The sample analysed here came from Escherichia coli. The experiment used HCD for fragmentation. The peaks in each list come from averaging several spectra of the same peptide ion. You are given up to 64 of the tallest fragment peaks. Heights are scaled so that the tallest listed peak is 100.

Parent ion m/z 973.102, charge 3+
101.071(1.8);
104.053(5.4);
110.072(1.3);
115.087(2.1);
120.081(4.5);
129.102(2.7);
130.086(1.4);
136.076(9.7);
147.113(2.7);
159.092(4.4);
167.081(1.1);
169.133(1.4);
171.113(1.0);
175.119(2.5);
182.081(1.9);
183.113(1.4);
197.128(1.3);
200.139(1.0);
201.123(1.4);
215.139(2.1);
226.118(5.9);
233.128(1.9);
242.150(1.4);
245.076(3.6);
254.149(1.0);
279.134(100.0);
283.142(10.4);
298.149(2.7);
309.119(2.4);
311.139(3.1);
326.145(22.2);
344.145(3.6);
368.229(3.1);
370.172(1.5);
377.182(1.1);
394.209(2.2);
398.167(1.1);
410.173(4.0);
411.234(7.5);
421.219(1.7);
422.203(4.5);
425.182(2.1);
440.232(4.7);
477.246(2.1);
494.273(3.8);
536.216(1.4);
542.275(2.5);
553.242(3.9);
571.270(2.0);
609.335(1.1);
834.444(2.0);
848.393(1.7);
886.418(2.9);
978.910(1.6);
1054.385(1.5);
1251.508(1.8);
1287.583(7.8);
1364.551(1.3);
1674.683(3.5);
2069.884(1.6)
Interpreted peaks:
  101.071 Q immonium
  104.053 M immonium
  110.072 H immonium
  120.081 F immonium
  136.076 Y immonium
  169.133 internal-PV-CO
  171.113 internal-GI
  182.081 y1
  197.128 internal-PV
  226.118 internal-PQ
  245.076 internal-ED
  254.149 internal-PVG
  279.134 y2
  283.142 a2
  311.139 b2
  326.145 internal-PNN
  398.167 internal-DPQG
  410.173 y3
  425.182 b3
  848.393 y7
  886.418 b8
  978.910 b19(2+)
  1674.683 b16
  2069.884 b20
Peptide: YFNPVGAHPSGDMGEDPQGIPNNLMPY - 90%
PTMs: none
Molecular formula: C129H185N33O41S2
Calculated mass: 2916.2847 Da
Protein match: UDP-glucose 4-epimerase (galE, P09147)
Position in protein: 177-203